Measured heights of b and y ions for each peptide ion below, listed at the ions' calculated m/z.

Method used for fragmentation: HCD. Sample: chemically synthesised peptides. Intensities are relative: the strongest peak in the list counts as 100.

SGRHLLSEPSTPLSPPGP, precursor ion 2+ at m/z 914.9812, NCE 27
pic 173.092 intensité 2 [y2]
pic 270.145 intensité 10 [y3]
pic 367.198 intensité 100 [y4]
pic 454.230 intensité 8 [y5]
pic 583.302 intensité 3 [b11 2+]
pic 664.366 intensité 12 [y7]
pic 731.886 intensité 5 [b14 2+]
pic 751.421 intensité 3 [b7]
pic 780.412 intensité 7 [b15 2+]
pic 828.939 intensité 2 [b16 2+]
pic 857.450 intensité 4 [b17 2+]
pic 880.464 intensité 16 [b8]
pic 949.499 intensité 7 [y10]
pic 1165.573 intensité 12 [y12]
pic 1375.733 intensité 9 [b13]
pic 1462.765 intensité 30 [b14]

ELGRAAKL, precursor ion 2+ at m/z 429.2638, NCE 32
pic 132.102 intensité 35 [y1]
pic 243.134 intensité 4 [b2]
pic 260.197 intensité 19 [y2]
pic 308.200 intensité 4 [y6 2+]
pic 331.234 intensité 2 [y3]
pic 363.716 intensité 43 [b7 2+]
pic 364.742 intensité 13 [y7 2+]
pic 456.257 intensité 10 [b4]
pic 527.294 intensité 11 [b5]
pic 558.372 intensité 3 [y5]
pic 598.331 intensité 43 [b6]
pic 615.394 intensité 100 [y6]
pic 726.426 intensité 63 [b7]
pic 728.478 intensité 20 [y7]

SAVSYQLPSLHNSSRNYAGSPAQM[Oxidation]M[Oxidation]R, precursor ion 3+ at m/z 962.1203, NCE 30
pic 159.076 intensité 12 [b2]
pic 175.119 intensité 3 [y1]
pic 258.145 intensité 14 [b3]
pic 345.177 intensité 14 [b4]
pic 508.240 intensité 6 [b5]
pic 636.299 intensité 12 [b6]
pic 749.383 intensité 12 [b7]
pic 765.338 intensité 3 [y6]
pic 794.354 intensité 1 [y14 2+]
pic 851.375 intensité 5 [y15 2+]
pic 852.370 intensité 3 [y7]
pic 919.905 intensité 6 [y16 2+]
pic 952.966 intensité 2 [b17 2+]
pic 976.447 intensité 1 [y17 2+]
pic 980.429 intensité 3 [y9]
pic 1019.963 intensité 5 [y18 2+]
pic 1068.489 intensité 100 [y19 2+]
pic 1125.031 intensité 28 [y20 2+]
pic 1189.060 intensité 13 [y21 2+]
pic 1270.592 intensité 7 [y22 2+]
pic 1282.103 intensité 15 [b24 2+]
pic 1314.108 intensité 7 [y23 2+]

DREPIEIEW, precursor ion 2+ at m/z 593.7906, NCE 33
pic 205.097 intensité 83 [y1]
pic 249.619 intensité 1 [b4 2+]
pic 272.135 intensité 4 [b2]
pic 306.161 intensité 1 [b5 2+]
pic 334.140 intensité 8 [y2]
pic 370.682 intensité 7 [b6 2+]
pic 401.178 intensité 10 [b3]
pic 427.224 intensité 3 [b7 2+]
pic 447.224 intensité 1 [y3]
pic 498.231 intensité 4 [b4]
pic 611.315 intensité 19 [b5]
pic 740.357 intensité 100 [b6]
pic 853.441 intensité 39 [b7]
pic 982.484 intensité 58 [b8]

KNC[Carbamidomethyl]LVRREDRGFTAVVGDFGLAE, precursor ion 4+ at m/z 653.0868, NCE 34
pic 148.060 intensité 65 [y1]
pic 219.098 intensité 58 [y2]
pic 528.790 intensité 2 [b8 2+]
pic 568.630 intensité 2 [b14 3+]
pic 586.304 intensité 5 [b9 2+]
pic 601.653 intensité 8 [b15 3+]
pic 634.676 intensité 5 [b16 3+]
pic 653.683 intensité 9 [b17 3+]
pic 692.025 intensité 80 [b18 3+]
pic 741.048 intensité 9 [b19 3+]
pic 760.055 intensité 100 [b20 3+]
pic 797.750 intensité 11 [b21 3+]
pic 821.429 intensité 4 [b22 3+]
pic 901.976 intensité 2 [b15 2+]
pic 951.510 intensité 1 [b16 2+]
pic 980.021 intensité 2 [b17 2+]
pic 1037.534 intensité 6 [b18 2+]
pic 1139.579 intensité 14 [b20 2+]

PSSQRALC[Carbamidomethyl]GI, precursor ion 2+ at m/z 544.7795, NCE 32
pic 132.102 intensité 9 [y1]
pic 185.092 intensité 22 [b2]
pic 189.123 intensité 14 [y2]
pic 272.124 intensité 2 [b3]
pic 278.646 intensité 2 [b5 2+]
pic 314.164 intensité 6 [b6 2+]
pic 349.154 intensité 26 [y3]
pic 370.706 intensité 8 [b7 2+]
pic 400.183 intensité 1 [b4]
pic 450.721 intensité 20 [b8 2+]
pic 462.238 intensité 2 [y4]
pic 479.232 intensité 9 [b9 2+]
pic 556.284 intensité 8 [b5]
pic 627.321 intensité 12 [b6]
pic 689.376 intensité 9 [y6]
pic 740.405 intensité 33 [b7]
pic 817.435 intensité 11 [y7]
pic 900.436 intensité 4 [b8]
pic 904.467 intensité 60 [y8]
pic 957.457 intensité 13 [b9]
pic 991.499 intensité 100 [y9]

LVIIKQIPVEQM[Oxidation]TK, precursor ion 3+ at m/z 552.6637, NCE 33
pic 147.113 intensité 3 [y1]
pic 213.160 intensité 54 [b2]
pic 248.160 intensité 4 [y2]
pic 326.244 intensité 15 [b3]
pic 395.196 intensité 8 [y3]
pic 424.713 intensité 34 [y7 2+]
pic 439.328 intensité 8 [b4]
pic 523.254 intensité 10 [y4]
pic 567.423 intensité 4 [b5]
pic 609.332 intensité 25 [y10 2+]
pic 652.297 intensité 37 [y5]
pic 665.874 intensité 6 [y11 2+]
pic 695.481 intensité 31 [b6]
pic 722.416 intensité 11 [y12 2+]
pic 751.365 intensité 20 [y6]
pic 771.950 intensité 4 [y13 2+]
pic 808.565 intensité 12 [b7]
pic 848.418 intensité 100 [y7]
pic 961.502 intensité 14 [y8]
pic 1089.561 intensité 11 [y9]
pic 1217.656 intensité 4 [y10]

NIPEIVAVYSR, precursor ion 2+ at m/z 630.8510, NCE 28
pic 228.134 intensité 12 [b2]
pic 425.214 intensité 4 [y3]
pic 517.287 intensité 100 [y9 2+]
pic 524.283 intensité 5 [y4]
pic 595.320 intensité 12 [y5]
pic 694.388 intensité 15 [y6]
pic 807.472 intensité 15 [y7]
pic 936.515 intensité 5 [y8]
pic 1033.568 intensité 70 [y9]

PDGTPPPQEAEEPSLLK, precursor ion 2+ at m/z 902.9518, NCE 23
pic 147.113 intensité 1 [y1]
pic 213.087 intensité 1 [b2]
pic 260.197 intensité 2 [y2]
pic 371.156 intensité 13 [b4]
pic 468.209 intensité 3 [b5]
pic 557.366 intensité 4 [y5]
pic 620.825 intensité 2 [y11 2+]
pic 669.351 intensité 3 [y12 2+]
pic 686.408 intensité 2 [y6]
pic 717.877 intensité 100 [y13 2+]
pic 886.488 intensité 2 [y8]
pic 919.416 intensité 2 [b9]
pic 1119.495 intensité 1 [b11]
pic 1240.642 intensité 3 [y11]
pic 1248.538 intensité 4 [b12]
pic 1337.695 intensité 8 [y12]
pic 1434.747 intensité 20 [y13]